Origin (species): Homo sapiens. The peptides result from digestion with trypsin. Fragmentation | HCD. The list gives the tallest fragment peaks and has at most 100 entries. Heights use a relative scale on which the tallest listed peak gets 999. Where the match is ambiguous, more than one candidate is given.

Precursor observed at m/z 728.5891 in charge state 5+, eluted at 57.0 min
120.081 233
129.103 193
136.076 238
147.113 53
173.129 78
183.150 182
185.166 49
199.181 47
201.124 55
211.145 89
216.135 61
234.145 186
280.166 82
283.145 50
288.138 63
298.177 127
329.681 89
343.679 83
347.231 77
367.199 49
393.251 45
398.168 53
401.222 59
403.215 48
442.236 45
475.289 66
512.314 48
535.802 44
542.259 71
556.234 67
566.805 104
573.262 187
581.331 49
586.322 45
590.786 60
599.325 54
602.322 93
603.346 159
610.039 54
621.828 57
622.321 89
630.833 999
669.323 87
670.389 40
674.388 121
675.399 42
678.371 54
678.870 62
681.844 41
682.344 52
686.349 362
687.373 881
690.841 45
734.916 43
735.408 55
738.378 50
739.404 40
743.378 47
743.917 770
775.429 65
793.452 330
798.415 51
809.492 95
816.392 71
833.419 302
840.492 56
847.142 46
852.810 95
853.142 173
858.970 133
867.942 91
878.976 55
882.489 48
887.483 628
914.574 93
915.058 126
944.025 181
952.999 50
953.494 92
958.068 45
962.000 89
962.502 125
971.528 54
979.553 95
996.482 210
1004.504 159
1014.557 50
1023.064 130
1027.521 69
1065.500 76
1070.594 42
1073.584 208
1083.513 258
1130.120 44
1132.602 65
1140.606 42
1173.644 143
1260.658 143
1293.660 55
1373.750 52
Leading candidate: SKENNIFYSPISITSALGMVLLGAKDNTAQQISK
ID confidence: 0.99
Other contenders: none found
Formula: C160H264N42O52S
Bonds covered: 29 of 33
Protein: Serpin B4 (SERPINB4, P48594)
Protein positions: 22-55
Species: Homo sapiens
Order not fixed by the main ion series: S1-K2, E3-N5, D26-N27
Peak annotations: y(1) = 147.113, y(2) = 234.145, y(3) = 347.231, y(4) = 475.289, y(5) = 603.346, y(6) = 674.388, y(7) = 775.429, y(9) = 1004.504, y(10) = 1132.602, y(10)^2+ = 566.805, y(11)^2+ = 602.322, y(12) = 1260.658, y(12)^2+ = 630.833, y(13) = 1373.750, y(13)^2+ = 687.373, y(14)^2+ = 743.917, y(15)^2+ = 793.452, y(16)^2+ = 858.970, y(17)^2+ = 887.483, y(18)^2+ = 944.025, y(19)^2+ = 979.553, y(20)^2+ = 1023.064, y(21)^2+ = 1073.584, y(22)^2+ = 1130.120, y(23)^2+ = 1173.644, y(25)^3+ = 852.810, b(2) = 216.135, b(5) = 573.262, b(6) = 686.349, b(6)^2+ = 343.679, b(7) = 833.419, b(8) = 996.482, b(9) = 1083.513, b(9)^2+ = 542.259, b(10)^2+ = 590.786, b(11) = 1293.660, b(12)^2+ = 690.841, b(18)^2+ = 962.000, b(19)^2+ = 1027.521, y(1)-H2O = 129.103, y(5)-NH3 = 586.322, y(12)-H2O^2+ = 621.828, y(12)-NH3^2+ = 622.321, y(13)-H2O^2+ = 678.371, y(14)-H2O^2+ = 734.916, y(14)-NH3^2+ = 735.408, y(17)-NH3^2+ = 878.976, b(5)-NH3 = 556.234, b(6)-NH3 = 669.323, b(7)-NH3 = 816.392, b(9)-H2O = 1065.500, b(12)-H2O^2+ = 681.844, b(13)-H2O^2+ = 738.378, b(16)-H2O^2+ = 867.942, b(18)-H2O^2+ = 952.999, b(18)-NH3^2+ = 953.494, internal IS-CO = 173.129, internal PI-CO = 183.150, internal IS = 201.124, internal PI = 211.145, internal SPI-H2O = 280.166, internal GMV = 288.138, internal SPI = 298.177, internal LGMV = 401.222, immonium F = 120.081, immonium Y = 136.076, y(13)-H2O^2+ isotope = 678.870, b(12)-H2O^2+ isotope = 682.344, y(25)^3+ isotope = 853.142, b(18)^2+ isotope = 962.502